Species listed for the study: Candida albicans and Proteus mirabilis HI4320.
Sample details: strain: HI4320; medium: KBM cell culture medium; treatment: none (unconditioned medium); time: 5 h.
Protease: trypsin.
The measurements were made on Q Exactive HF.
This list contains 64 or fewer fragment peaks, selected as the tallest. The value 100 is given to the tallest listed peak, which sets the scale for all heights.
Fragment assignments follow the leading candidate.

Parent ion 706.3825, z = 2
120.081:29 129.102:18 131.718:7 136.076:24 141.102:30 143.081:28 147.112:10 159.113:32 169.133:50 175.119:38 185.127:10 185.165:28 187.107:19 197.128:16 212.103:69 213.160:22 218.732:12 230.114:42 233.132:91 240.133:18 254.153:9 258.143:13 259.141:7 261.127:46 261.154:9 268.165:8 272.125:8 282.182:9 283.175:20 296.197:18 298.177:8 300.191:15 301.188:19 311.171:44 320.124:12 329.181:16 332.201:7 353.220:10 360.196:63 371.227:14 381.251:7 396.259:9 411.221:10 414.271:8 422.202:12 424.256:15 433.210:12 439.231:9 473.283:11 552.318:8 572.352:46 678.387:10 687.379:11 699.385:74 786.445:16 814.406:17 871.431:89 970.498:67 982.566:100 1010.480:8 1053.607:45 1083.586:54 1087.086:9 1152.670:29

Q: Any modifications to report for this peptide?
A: No.

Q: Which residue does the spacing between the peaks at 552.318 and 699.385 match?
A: Spacing 147.067 -> phenylalanine (F), residue mass 147.068.

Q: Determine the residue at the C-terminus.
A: R (arginine).

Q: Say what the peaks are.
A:
* 175.119 = y1
* 439.231 = y3
* 552.318 = y4
* 699.385 = y5
* 814.406 = y6
* 871.431 = y7
* 970.498 = y8
* 1083.586 = y9
* 143.081 = b2
* 230.114 = b3
* 329.181 = b4
* 259.141 = y2-17
* 422.202 = y3-17
* 212.103 = b3-18
* 311.171 = b4-18
* 424.256 = b5-18
* 301.188 = a4
* 240.133 = internal ASV-18
* 258.143 = internal ASV
* 272.125 = internal VGD
* 282.182 = internal SVL-18
* 300.191 = internal SVL
* 320.124 = internal GDF
* 371.227 = internal ASVL
* 433.210 = internal GDFI
* 120.081 = immonium F
* 136.076 = immonium Y

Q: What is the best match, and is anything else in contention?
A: AASVLVGDFIYTR (0.99)

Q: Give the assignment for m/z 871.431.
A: m/z 871.431 corresponds to y7, i.e. the last 7 residues (GDFIYTR), charge 1+.

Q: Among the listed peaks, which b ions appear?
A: b2, b3 and b4.

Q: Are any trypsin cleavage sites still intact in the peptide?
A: No site was missed.